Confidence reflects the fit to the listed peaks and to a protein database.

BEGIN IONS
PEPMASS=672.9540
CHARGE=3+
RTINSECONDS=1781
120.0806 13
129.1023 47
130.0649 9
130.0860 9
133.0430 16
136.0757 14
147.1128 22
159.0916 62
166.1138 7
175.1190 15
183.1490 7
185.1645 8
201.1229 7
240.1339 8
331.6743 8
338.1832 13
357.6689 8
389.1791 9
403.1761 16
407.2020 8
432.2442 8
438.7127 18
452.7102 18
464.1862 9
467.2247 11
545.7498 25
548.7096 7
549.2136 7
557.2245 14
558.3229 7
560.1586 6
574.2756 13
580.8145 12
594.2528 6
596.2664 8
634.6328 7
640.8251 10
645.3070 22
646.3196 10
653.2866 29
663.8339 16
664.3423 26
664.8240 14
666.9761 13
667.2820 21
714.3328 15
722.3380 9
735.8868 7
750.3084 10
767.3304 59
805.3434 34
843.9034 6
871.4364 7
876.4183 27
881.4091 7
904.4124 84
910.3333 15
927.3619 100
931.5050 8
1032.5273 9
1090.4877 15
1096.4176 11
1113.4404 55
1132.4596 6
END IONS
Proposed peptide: SC(cam)RVAAC(cam)VWC(cam)NGEEYR
Confidence in the match: confident, 99%
Mods: carbamidomethylation on C2, carbamidomethylation on C7 and carbamidomethylation on C10; Monoisotopic mass: 2015.8400 Da; Precursor mass error: +0.1 ppm; Share of listed intensity explained: 65%; Bonds covered: 11 of 15
Identified fragments:
* 133.0430 = immonium C(cam)
* 136.0757 = immonium Y
* 159.0916 = immonium W
* 175.1190 = y1
* 338.1832 = y2
* 403.1761 = b7(2+)
* 452.7102 = b8(2+)
* 464.1862 = y7(2+)
* 467.2247 = y3
* 545.7498 = b9(2+)
* 548.7096 = y8-NH3(2+)
* 549.2136 = y8-NH3(2+) iso1
* 557.2245 = y8(2+)
* 574.2756 = b5
* 596.2664 = y4
* 645.3070 = b6
* 653.2866 = y5
* 667.2820 = p-NH3(3+)
* 750.3084 = y6-NH3
* 767.3304 = y6
* 805.3434 = b7
* 876.4183 = a8
* 904.4124 = b8
* 910.3333 = y7-NH3
* 927.3619 = y7
* 1090.4877 = b9
* 1096.4176 = y8-NH3
* 1113.4404 = y8

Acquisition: Sample details: run type: standard. Fragmentation mode: HCD. Origin: chemical peptide synthesis.